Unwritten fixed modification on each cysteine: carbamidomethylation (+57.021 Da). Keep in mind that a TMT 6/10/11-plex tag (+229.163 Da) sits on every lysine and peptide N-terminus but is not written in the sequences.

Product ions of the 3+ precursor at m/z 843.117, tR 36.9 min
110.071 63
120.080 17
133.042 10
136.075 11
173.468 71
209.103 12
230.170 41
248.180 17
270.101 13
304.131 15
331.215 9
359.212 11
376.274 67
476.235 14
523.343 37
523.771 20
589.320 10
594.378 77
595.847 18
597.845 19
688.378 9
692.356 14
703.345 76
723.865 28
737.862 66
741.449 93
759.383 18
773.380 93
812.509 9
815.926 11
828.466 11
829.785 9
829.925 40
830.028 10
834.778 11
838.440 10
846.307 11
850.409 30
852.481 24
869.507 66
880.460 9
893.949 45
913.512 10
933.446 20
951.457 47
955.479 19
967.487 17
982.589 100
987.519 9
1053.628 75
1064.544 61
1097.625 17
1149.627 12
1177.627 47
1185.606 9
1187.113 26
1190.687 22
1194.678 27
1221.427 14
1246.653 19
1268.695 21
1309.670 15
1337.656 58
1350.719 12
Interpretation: EATGDFTLLCHALQFAFK (0.99)
Formula: C111[13C]8H181N25[15N]2O31S
Share of listed intensity explained: 73%
Bonds covered: 14 of 17
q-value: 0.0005
Source protein: Fructose-1,6-bisphosphatase (CTHT_0042460, G0SAJ0)
Location: 35-52
Measured neutral mass: 2526.329 Da
Peak annotations:
  110.07 immonium H
  120.08 immonium F
  133.04 immonium C(cam)
  209.10 HA internal
  230.17 tag ion
  331.22 a1
  359.21 b1
  376.27 y1
  523.34 y2
  594.38 y3
  595.85 y8++
  703.35 b5
  737.86 b11++
  741.45 y4
  773.38 b12++
  829.93 b13++
  850.41 b6
  852.48 y5-NH3
  869.51 y5
  893.95 b14++
  933.45 b7-H2O
  951.46 b7
  967.49 b15++
  982.59 y6
  1053.63 y7
  1064.54 b8
  1149.63 a9
  1177.63 b9
  1190.69 y8
  1309.67 a10
  1337.66 b10
  1350.72 y9

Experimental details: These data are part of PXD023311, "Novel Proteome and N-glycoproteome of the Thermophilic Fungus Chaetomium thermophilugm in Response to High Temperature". The biological material was derived from Thermochaetoides thermophila. Experimental condition: strain: CGMCC 3.17990; material: mycelium; medium: CCM medium; time: 3 days growth; temperature: 30, 50 and 55 °C mixed in one TMT set; fraction: 5. Peptides were produced with trypsin as the protease. Precursors were fragmented using HCD; instrument: Q Exactive Plus.